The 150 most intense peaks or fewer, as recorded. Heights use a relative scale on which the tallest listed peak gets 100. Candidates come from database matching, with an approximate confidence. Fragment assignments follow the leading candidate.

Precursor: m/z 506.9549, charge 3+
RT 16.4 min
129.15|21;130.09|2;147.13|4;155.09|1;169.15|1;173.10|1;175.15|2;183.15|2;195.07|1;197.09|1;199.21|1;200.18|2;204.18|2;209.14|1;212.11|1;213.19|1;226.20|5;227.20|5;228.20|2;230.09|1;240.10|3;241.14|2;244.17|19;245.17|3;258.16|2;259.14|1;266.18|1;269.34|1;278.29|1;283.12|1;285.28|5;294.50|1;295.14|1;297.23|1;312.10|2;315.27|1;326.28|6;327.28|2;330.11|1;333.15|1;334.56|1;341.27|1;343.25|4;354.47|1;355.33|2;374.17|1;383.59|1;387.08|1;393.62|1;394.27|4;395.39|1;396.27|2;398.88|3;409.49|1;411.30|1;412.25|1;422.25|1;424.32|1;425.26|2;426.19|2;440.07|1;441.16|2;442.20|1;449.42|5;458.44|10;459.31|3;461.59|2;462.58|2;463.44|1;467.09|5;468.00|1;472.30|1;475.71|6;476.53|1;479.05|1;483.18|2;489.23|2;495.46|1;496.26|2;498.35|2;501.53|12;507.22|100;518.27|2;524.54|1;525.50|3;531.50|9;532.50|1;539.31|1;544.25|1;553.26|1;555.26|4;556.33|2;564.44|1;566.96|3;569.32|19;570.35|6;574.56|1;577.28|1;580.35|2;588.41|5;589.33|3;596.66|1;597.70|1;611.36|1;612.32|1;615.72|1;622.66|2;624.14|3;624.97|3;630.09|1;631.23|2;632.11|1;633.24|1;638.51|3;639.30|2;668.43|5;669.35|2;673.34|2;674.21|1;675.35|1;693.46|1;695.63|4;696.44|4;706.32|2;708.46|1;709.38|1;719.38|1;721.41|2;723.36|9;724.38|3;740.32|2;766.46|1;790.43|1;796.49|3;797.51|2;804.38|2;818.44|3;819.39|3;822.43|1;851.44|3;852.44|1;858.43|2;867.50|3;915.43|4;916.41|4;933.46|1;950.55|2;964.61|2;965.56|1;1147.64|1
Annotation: 147.13 y1, 244.17 y2, 343.25 y3, 472.30 y4, 569.32 y5, 668.43 y6, 796.49 y7, 398.88 y7++, 867.50 y8, 964.61 y9, 531.50 y10++, 566.96 y11++, 258.16 b2, 555.26 b5, 723.36 b7, 851.44 b8, 950.55 b9, 475.71 b9++, 638.51 b12++, 129.15 y1-H2O, 226.20 y2-H2O, 556.33 b5 iso1, 570.35 y5 iso1, 669.35 y6 iso1, 724.38 b7 iso1, 797.51 y7 iso1, 852.44 b8 iso1, 965.56 y9 iso1
Best hit: KEEAPPAKVPEVPK
Posterior probability: 99%
Close rivals: -
Mass error: -1.6 ppm | Share of listed intensity explained: 30% | Cleavages seen: 12 of 13 | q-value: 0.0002 | Protein's organism: Homo sapiens | Precursor neutral mass: 1517.843 Da | Residues whose order the peaks leave open: K1-E2

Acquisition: The biological material was derived from Homo sapiens. Sample details: material: skeletal muscle biopsy; clinical group: healthy (no neuromuscular disorder); extract: whole tissue protein lysate, tryptic digest. The sample was digested using trypsin. Which instrument and fragmentation? Orbitrap Fusion Lumos and HCD. Expect fragment mass errors of up to 0.5 m/z.